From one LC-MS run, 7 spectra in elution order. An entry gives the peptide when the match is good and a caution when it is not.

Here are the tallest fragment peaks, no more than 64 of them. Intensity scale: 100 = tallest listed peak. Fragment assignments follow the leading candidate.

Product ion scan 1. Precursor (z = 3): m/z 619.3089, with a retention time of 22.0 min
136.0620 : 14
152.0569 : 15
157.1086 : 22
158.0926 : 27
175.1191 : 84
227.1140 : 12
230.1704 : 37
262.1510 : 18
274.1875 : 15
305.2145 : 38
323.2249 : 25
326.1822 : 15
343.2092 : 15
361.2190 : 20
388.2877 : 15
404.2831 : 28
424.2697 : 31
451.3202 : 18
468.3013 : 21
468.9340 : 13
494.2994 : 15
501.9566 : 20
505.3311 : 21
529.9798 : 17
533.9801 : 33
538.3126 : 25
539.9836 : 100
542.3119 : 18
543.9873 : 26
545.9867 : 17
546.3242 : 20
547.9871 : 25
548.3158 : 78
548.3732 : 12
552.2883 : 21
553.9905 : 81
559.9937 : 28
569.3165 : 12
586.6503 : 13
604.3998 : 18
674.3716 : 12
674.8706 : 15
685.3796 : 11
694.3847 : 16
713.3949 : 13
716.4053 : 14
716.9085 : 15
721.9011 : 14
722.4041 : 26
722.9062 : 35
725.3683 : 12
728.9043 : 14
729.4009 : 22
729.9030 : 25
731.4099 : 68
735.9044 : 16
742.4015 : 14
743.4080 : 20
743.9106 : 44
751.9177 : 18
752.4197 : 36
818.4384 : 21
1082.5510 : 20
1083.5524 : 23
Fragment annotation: y1 +R = 175.1191; y2 +V = 274.1875; y3 +S = 361.2190; b1 +[+304.2071]-V = 404.2831; b2 +T = 505.3311; b3 +V = 604.3998; b5^2+ +SR = 424.2697; y1-18 = 157.1086; y1-17 = 158.0926; y3-18 = 343.2092; b7-98^2+ = 494.2994; p-98^3+ = 586.6503; tag ion = 305.2145
Sequence: [+304.2071]-VTVSRAS[+79.9663]SS[+79.9663]RSVR
Est. probability: 0.25
Competing matches: [+304.2071]-VTVSRAS[+79.9663]SSRS[+79.9663]VR - 0.20; [+304.2071]-VTVSRAS[+79.9663]S[+79.9663]SRSVR - 0.20; [+304.2071]-VTVSRASS[+79.9663]S[+79.9663]RSVR - 0.05; something unlisted - 0.30
Neutral mass: 1854.905 Da

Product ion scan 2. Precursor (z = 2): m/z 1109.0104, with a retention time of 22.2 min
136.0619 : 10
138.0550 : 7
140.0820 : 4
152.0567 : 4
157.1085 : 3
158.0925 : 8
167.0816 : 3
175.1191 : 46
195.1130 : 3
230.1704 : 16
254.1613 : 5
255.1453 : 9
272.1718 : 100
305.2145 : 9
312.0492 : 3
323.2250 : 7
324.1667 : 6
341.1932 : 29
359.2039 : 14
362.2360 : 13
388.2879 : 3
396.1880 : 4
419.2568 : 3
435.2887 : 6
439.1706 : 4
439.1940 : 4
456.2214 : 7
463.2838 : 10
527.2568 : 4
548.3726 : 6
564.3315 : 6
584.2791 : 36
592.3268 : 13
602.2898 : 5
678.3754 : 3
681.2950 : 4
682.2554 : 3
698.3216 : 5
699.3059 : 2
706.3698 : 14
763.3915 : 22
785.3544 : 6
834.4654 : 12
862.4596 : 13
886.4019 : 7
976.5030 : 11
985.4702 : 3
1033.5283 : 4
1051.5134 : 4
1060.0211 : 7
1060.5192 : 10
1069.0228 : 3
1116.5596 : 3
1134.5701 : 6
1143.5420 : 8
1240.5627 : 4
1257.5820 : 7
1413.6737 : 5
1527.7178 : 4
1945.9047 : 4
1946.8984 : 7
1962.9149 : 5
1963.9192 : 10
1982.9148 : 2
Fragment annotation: y1 +R = 175.1191; y2 +P = 272.1718; y3 +S[+79.9663] = 439.1706; y6 +GAD = 682.2554; b1 +[+304.2071]-G = 362.2360; b2 +T = 463.2838; b3 +E = 592.3268; b4 +N = 706.3698; b5 +G = 763.3915; b6 +V = 862.4596; b7 +N = 976.5030; b8 +G = 1033.5283; b9 +T = 1134.5701; y1-18 = 157.1085; y1-17 = 158.0925; y2-18 = 254.1613; y2-17 = 255.1453; y3-98 = 341.1932; y4-98 = 456.2214; y5-98 = 527.2568; y6-98 = 584.2791; y7-98 = 698.3216; y8-98 = 785.3544; y9-98 = 886.4019; y10-98 = 985.4702; y12-98 = 1143.5420; y13-98 = 1257.5820; y15-98 = 1413.6737; y16-98 = 1527.7178; b9-18 = 1116.5596; a2 = 435.2887; a3 = 564.3315; a4 = 678.3754; a6 = 834.4654; p-98^2+ = 1060.0211; tag ion = 305.2145; p-98^2+ isotope = 1060.5192
Sequence: [+304.2071]-GTENGVNGTVTSNGADS[+79.9663]PR
Est. probability: 0.99
Competing matches: -
Modifications: a TMTpro tag on the N-terminus and phosphorylation on S17; Molecular formula: C79[13C]7H143N26[15N]2O38P; Calculated mass: 2216.0031 Da; Explained intensity: 76%; Protein: Translocating chain-associated membrane protein 1 (Tram1, Q91V04); Location: 349-367; Organism: Mus musculus; Neutral mass: 2216.006 Da

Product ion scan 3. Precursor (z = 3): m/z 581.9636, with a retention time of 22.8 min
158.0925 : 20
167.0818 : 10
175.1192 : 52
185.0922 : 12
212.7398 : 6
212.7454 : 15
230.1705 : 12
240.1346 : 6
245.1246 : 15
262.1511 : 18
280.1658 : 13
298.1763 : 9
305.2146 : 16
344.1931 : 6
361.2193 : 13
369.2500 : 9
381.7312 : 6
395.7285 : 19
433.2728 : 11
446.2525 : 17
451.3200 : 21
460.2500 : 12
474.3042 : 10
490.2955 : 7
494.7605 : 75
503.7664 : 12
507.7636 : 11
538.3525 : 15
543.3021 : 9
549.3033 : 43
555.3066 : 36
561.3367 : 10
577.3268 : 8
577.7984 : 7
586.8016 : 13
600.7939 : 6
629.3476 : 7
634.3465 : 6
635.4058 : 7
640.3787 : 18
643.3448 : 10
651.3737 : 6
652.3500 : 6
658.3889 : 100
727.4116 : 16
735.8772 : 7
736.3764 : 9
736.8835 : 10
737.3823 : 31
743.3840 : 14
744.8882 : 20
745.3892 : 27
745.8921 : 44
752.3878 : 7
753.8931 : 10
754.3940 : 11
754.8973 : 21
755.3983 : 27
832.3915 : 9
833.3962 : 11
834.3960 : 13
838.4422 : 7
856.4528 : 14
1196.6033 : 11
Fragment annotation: y1 +R = 175.1192; y2 +S = 262.1511; y3 +V = 361.2193; y4 +L = 474.3042; y5 +S = 561.3367; y6 +P = 658.3889; b1 +[+304.2071]-Q = 433.2728; b2 +G = 490.2955; b3 +S = 577.3268; b4 +G = 634.3465; b5^2+ +R = 395.7285; b6^2+ +E = 460.2500; y1-17 = 158.0925; y2-17 = 245.1246; y3-17 = 344.1931; y6-18 = 640.3787; y7-98 = 727.4116; y8-98 = 856.4528; b7-98^2+ = 494.7605; b9-98^2+ = 586.8016; b10-98^2+ = 643.3448; p-98^3+ = 549.3033; internal PS-18 = 167.0818; internal PS = 185.0922; internal PSL-18 = 280.1658; internal PSL = 298.1763; tag ion = 305.2146
Sequence: [+304.2071]-QGSGRES[+79.9663]PSLVSR
Est. probability: 0.99
Competing matches: -
Modifications: a TMTpro tag on the N-terminus and phosphorylation on S7; Molecular formula: C62[13C]7H120N21[15N]2O27P; Calculated mass: 1742.8637 Da; Explained intensity: 52%; Protein: Ataxin-2-like protein (Atxn2l, Q7TQH0); Location: 331-343; Organism: Mus musculus; Neutral mass: 1742.869 Da

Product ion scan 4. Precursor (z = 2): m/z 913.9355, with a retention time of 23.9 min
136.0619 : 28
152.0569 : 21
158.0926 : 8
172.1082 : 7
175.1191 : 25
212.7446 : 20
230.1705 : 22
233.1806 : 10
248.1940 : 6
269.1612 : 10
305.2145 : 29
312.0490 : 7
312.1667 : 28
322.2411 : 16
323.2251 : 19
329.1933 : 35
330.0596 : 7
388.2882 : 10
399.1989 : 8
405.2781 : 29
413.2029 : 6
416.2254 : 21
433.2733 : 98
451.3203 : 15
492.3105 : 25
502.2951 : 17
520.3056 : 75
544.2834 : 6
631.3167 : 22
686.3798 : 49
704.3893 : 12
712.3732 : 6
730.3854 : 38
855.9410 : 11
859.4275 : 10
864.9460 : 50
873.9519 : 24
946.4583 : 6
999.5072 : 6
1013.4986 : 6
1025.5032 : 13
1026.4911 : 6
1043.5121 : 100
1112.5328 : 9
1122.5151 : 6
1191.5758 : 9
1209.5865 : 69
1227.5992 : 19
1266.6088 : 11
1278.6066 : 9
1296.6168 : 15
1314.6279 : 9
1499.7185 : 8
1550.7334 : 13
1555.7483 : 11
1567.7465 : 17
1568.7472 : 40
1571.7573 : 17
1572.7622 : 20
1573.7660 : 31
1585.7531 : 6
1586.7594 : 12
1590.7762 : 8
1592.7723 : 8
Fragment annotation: y1 +R = 175.1191; y3 +PG = 329.1933; y4 +S = 416.2254; y5 +Q = 544.2834; y6 +S = 631.3167; y7 +V = 730.3854; y8 +E = 859.4275; y9 +S = 946.4583; y10 +P = 1043.5121; b1 +[+304.2071]-Q = 433.2733; b2 +S = 520.3056; y1-17 = 158.0926; y3-17 = 312.1667; y4-17 = 399.1989; y7-18 = 712.3732; y10-18 = 1025.5032; y10-17 = 1026.4911; y11-98 = 1112.5328; y12-98 = 1209.5865; y13-98 = 1296.6168; b2-18 = 502.2951; b4-98 = 686.3798; b7-98 = 999.5072; a1 = 405.2781; a2 = 492.3105; p-98^2+ = 864.9460; internal PSEV = 413.2029; tag ion = 305.2145
Sequence: [+304.2071]-QSPS[+79.9663]PSEVSQSPGR
Est. probability: 0.98
Competing matches: -
Modifications: a TMTpro tag on the N-terminus and phosphorylation on S4; Molecular formula: C66[13C]7H121N20[15N]2O30P; Calculated mass: 1825.8532 Da; Explained intensity: 61%; Protein: Peregrin (Brpf1, B2RRD7); Location: 74-87; Organism: Mus musculus; Neutral mass: 1825.856 Da

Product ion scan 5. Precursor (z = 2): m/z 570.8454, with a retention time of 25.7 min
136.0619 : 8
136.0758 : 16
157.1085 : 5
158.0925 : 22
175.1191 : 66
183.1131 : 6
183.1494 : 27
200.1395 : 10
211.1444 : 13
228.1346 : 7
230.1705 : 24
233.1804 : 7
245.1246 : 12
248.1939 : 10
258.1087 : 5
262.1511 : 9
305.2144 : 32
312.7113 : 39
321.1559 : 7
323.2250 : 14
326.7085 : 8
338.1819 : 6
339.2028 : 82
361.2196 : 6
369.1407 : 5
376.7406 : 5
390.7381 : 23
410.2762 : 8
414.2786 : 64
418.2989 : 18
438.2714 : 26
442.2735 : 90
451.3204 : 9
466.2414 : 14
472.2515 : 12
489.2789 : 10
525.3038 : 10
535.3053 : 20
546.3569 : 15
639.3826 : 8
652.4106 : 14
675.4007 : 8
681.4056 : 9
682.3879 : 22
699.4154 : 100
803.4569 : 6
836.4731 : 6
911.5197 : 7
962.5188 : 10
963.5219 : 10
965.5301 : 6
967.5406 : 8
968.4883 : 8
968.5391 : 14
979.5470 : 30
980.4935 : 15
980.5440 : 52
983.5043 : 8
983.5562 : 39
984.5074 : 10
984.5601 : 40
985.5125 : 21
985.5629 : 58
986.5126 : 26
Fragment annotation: y1 +R = 175.1191; y2 +S = 262.1511; y3 +V = 361.2196; y4 +Q = 489.2789; y6 +PI = 699.4154; b1 +[+304.2071]-H = 442.2735; b3 +PI = 652.4106; b4^2+ +Q = 390.7381; y1-18 = 157.1085; y1-17 = 158.0925; y2-17 = 245.1246; y4-17 = 472.2515; y6-18 = 681.4056; y6-17 = 682.3879; a1 = 414.2786; internal PIQ = 339.2028; internal PIQV = 438.2714; internal PIQVS = 525.3038; tag ion = 305.2144
Sequence: [+304.2071]-HPIQVSR
Est. probability: 0.98
Competing matches: -
Modifications: a TMTpro tag on the N-terminus; Molecular formula: C44[13C]7H86N14[15N]2O13; Calculated mass: 1139.6736 Da; Explained intensity: 47%; Protein: ATPase family AAA domain-containing protein 3A (Atad3a, Q925I1); Location: 298-304; Organism: Mus musculus; Neutral mass: 1139.676 Da

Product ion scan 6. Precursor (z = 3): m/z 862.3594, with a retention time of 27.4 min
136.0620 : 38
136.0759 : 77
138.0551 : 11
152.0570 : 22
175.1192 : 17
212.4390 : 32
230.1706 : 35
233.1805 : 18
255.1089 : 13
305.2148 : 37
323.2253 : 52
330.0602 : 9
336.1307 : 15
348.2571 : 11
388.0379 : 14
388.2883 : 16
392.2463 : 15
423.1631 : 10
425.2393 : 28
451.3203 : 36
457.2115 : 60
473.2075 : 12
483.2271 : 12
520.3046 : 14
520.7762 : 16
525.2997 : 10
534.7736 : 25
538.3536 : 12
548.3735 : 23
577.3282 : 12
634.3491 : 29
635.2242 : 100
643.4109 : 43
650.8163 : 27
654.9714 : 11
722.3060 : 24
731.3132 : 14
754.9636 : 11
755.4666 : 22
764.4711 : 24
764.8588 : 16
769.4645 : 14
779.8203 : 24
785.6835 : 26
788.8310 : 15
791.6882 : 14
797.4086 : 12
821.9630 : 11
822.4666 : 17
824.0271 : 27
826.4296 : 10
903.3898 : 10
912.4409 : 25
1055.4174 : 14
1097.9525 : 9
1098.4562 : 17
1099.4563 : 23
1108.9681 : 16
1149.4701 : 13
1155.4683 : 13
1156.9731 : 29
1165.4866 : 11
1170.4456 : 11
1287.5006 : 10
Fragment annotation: b1 +[+304.2071]-S = 392.2463; b2 +Q = 520.3046; b3 +G = 577.3282; b4 +G = 634.3491; b5 +Y = 797.4086; b6 +D = 912.4409; b7^2+ +R = 534.7736; y8-18 = 1055.4174; y10-17 = 1170.4456; b9-98^2+ = 650.8163; b12-98^2+ = 764.8588; immonium Y = 136.0759; tag ion = 305.2148
Sequence: [+304.2071]-SQGGYDRYS[+79.9663]GGNYRDNYDN
Est. probability: 0.95
Competing matches: -
Modifications: a TMTpro tag on the N-terminus and phosphorylation on S9; Molecular formula: C99[13C]7H151N30[15N]2O42P; Calculated mass: 2584.0577 Da; Explained intensity: 22%; Protein: RNA-binding protein 3 (Rbm3, O89086); Location: 135-153; Organism: Mus musculus; Neutral mass: 2584.056 Da

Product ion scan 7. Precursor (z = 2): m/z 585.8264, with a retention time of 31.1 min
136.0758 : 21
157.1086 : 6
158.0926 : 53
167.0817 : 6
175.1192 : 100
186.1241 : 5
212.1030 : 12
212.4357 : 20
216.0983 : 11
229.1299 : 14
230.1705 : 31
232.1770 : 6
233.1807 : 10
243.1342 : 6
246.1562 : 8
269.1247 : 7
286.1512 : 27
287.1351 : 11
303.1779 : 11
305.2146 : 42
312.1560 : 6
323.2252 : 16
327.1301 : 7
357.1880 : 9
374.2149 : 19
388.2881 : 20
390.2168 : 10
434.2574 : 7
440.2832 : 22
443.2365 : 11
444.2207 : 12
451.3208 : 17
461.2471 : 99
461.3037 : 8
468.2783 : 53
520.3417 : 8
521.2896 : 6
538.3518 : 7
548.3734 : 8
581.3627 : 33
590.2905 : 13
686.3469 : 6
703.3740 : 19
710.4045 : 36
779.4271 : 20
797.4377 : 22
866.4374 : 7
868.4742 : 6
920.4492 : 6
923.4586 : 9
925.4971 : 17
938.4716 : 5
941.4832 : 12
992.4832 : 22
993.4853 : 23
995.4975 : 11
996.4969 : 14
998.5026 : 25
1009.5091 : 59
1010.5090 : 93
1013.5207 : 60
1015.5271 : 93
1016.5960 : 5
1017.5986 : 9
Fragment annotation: y1 +R = 175.1192; y2 +A = 246.1562; y3 +G = 303.1779; y4 +A = 374.2149; y5 +S = 461.2471; y6 +E = 590.2905; y7 +I = 703.3740; b1 +[+304.2071]-Y = 468.2783; b2 +I = 581.3627; b3 +E = 710.4045; b4 +S = 797.4377; b5 +A = 868.4742; b6 +G = 925.4971; y1-18 = 157.1086; y1-17 = 158.0926; y2-17 = 229.1299; y3-17 = 286.1512; y4-17 = 357.1880; y5-18 = 443.2365; y5-17 = 444.2207; y6-17^2+ = 287.1351; y7-17 = 686.3469; b4-18 = 779.4271; a1 = 440.2832; internal SAG = 216.0983; internal IE = 243.1342; immonium Y = 136.0758; tag ion = 305.2146
Sequence: [+304.2071]-YIESAGAR
Est. probability: 0.99
Competing matches: -
Modifications: a TMTpro tag on the N-terminus; Molecular formula: C45[13C]7H84N12[15N]2O16; Calculated mass: 1169.6365 Da; Explained intensity: 51%; Protein: Gamma-glutamyl hydrolase (Ggh, Q9Z0L8); Location: 62-69; Organism: Mus musculus; Neutral mass: 1169.638 Da

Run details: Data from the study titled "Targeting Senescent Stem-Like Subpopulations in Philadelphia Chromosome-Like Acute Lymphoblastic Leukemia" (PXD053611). Material from Mus musculus was analysed. Experimental condition: run type: fraction series; material: leukemia cells from xenograft; health: CRLF2-rearranged Ph-like B-cell acute lymphoblastic leukemia; treatment: ruxolitinib in vivo; extract: TiO2 phosphopeptide enrichment; mixed channels: ruxolitinib 0, 3, 7, 28, 56 days in two xenograft models; fraction: 18. The protease here was trypsin. Mass spectrometer Q Exactive HF, fragmentation HCD.